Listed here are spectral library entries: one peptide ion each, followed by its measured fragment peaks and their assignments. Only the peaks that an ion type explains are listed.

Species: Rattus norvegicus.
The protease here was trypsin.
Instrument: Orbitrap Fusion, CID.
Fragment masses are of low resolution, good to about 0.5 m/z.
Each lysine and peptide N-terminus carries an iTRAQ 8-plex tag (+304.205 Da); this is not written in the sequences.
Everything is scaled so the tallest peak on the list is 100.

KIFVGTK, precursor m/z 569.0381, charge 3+
369.25 (81) = b1^2
425.83 (83) = b2^2
451.35 (36) = y1
499.34 (92) = b3^2
548.89 (100) = b4^2
552.38 (28) = y2
563.37 (40) = precursor-H2O^3
609.39 (84) = y3
610.42 (31) = y3 13C
708.48 (62) = y4
855.43 (40) = y5
856.54 (18) = y5 13C
968.56 (21) = y6
Confidence in the match: 99%